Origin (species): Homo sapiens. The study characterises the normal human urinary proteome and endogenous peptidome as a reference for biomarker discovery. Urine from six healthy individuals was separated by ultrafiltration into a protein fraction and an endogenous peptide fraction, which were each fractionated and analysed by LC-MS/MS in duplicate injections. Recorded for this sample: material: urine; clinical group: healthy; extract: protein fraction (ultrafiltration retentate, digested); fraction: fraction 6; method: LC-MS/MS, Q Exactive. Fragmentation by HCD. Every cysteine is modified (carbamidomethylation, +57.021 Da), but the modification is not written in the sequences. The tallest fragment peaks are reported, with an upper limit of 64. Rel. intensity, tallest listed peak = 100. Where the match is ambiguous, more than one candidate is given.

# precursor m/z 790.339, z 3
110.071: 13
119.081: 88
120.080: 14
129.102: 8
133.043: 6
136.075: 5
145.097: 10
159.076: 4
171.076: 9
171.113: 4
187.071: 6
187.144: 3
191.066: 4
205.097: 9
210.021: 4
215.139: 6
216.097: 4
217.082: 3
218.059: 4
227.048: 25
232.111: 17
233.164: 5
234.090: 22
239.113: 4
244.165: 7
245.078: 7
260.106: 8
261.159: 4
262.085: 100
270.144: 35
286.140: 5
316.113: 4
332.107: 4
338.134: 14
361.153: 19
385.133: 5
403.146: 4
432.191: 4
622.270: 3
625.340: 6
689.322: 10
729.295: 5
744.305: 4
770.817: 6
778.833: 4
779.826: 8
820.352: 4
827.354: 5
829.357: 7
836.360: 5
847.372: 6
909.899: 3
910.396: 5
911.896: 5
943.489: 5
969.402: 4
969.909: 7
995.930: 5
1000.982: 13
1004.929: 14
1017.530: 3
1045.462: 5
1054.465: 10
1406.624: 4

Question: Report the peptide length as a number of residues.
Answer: The peptide is 21 residues long.

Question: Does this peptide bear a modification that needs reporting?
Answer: No.

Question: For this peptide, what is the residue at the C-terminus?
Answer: Residue: aspartate (D).

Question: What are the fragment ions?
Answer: [(110.071, "Imm-H"), (120.080, "Imm-F"), (133.043, "Imm-C(cam)"), (191.066, "y2"), (234.090, "a2"), (262.085, "b2"), (286.140, "VAD internal"), (316.113, "ADE internal"), (332.107, "DES internal"), (338.134, "y3"), (361.153, "b3"), (403.146, "ADES internal"), (432.191, "b4"), (689.322, "y6"), (847.372, "y15²⁺"), (911.896, "y16²⁺"), (969.402, "y17²⁺"), (969.909, "y17²⁺ M+1"), (995.930, "y18-H2O²⁺"), (1004.929, "y18²⁺"), (1017.530, "y9"), (1045.462, "y19-H2O²⁺"), (1054.465, "y19²⁺"), (1406.624, "y12")]

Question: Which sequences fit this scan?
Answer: TCVADESAENCDKSLHTLFGD
Match confidence: 99%

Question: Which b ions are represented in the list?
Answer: b2, b3 and b4.